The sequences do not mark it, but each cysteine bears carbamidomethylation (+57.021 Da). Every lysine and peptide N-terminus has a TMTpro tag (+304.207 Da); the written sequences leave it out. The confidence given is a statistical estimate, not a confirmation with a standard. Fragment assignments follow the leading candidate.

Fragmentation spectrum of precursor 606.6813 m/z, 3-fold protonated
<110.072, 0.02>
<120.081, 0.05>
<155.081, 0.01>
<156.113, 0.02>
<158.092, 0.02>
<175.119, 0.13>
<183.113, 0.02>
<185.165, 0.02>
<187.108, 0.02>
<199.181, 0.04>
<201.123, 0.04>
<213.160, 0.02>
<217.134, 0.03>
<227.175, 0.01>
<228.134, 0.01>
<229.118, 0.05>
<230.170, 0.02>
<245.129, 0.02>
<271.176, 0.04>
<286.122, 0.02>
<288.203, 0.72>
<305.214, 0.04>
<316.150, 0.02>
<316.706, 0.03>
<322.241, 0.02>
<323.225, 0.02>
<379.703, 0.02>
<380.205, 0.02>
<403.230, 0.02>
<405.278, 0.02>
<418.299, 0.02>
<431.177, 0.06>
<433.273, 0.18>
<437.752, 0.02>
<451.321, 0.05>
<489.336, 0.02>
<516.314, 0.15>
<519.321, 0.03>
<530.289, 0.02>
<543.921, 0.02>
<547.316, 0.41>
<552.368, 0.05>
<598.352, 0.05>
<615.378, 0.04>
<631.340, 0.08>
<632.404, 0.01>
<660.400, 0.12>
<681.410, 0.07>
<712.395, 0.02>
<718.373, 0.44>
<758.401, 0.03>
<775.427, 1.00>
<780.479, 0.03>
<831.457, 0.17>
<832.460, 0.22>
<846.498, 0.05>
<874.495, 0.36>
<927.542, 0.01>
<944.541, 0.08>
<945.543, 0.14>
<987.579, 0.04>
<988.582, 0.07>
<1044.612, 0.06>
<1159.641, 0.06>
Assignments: {"175.119": "y1", "288.203": "y2", "403.230": "y3", "516.314": "y4", "631.340": "y5", "718.373": "y6", "831.457": "y7", "944.541": "y8", "433.273": "b1", "547.316": "b2", "660.400": "b3", "775.427": "b4", "874.495": "b5", "987.579": "b6", "158.092": "y1-NH3", "271.176": "y2-NH3", "530.289": "b2-NH3", "758.401": "b4-NH3", "405.278": "a1", "519.321": "a2", "632.404": "a3", "846.498": "a5", "183.113": "int(IS-H2O)", "185.165": "int(VL-CO)", "199.181": "int(LI-CO)", "201.123": "int(IS)", "213.160": "int(VL)", "227.175": "int(LI)", "228.134": "int(NL)", "229.118": "int(LD)", "316.150": "int(ISD)", "431.177": "int(SDLD)", "305.214": "intact tag"}
Plausible peptides: {"QNLDVLISDLDIR": "99%"}
Formula: C73[13C]7H137N19[15N]2O26; Theoretical neutral mass: 1817.0219 Da; Mass error: +0.1 ppm; Share of listed intensity explained: 78%; Bond coverage: 12 of 12; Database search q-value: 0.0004; Species: Python bivittatus; Residues the ladder does not order: none

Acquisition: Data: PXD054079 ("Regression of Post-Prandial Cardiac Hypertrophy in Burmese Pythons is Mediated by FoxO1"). Sample from Python bivittatus. Sample details: material: heart ventricle tissue; mixed: pooled feeding timepoints (TMT multiplex). Proteolysis was carried out with trypsin. Mass spectrometer: Q Exactive HF-X. Fragment peaks have been charge-reduced to 1+ wherever their charge could be determined.